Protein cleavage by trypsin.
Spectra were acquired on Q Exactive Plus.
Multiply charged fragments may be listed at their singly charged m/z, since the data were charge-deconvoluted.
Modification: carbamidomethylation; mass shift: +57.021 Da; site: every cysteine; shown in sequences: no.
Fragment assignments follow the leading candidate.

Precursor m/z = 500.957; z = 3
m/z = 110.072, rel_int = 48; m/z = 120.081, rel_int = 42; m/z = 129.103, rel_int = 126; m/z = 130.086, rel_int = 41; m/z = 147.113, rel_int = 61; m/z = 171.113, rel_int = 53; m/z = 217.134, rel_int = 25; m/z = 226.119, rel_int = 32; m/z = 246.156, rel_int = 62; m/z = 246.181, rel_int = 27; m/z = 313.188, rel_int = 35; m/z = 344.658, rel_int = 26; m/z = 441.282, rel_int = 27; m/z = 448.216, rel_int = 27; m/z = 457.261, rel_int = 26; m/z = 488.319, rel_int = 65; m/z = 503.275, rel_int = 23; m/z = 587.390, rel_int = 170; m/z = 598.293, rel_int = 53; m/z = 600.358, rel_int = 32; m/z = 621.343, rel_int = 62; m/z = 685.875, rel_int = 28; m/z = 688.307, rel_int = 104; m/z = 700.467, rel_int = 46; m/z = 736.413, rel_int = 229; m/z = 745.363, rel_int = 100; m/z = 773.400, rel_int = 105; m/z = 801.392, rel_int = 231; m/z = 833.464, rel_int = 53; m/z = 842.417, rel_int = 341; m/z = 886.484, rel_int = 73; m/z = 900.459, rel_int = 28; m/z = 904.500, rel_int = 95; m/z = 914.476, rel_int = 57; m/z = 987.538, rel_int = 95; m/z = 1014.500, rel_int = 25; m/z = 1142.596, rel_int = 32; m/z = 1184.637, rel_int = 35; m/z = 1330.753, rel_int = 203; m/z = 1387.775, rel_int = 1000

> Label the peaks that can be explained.
y1 (147.113), y2 (246.181), y4 (488.319), y5 (587.390), y6 (700.467), y10 2+ (600.358), y11 (1330.753), y12 (1387.775), b2 (171.113), b6 (688.307), b6 2+ (344.658), b7 (801.392), b8 (914.476), y1-H2O (129.103), y1-NH3 (130.086), y12-NH3 2+ (685.875), a7 (773.400), a8 (886.484), internal-VNKV (441.282)

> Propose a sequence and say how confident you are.
LGMDRDIIVNKVK (prob. 99%)

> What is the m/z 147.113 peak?
For m/z 147.113, the assignment is y1: the last residue (K), charge 1+.

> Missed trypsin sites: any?
The count is 2, after R5 and K11.

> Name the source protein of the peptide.
Periplasmic oligopeptide-binding protein OppA (oppA, P23843), residues 321 to 333.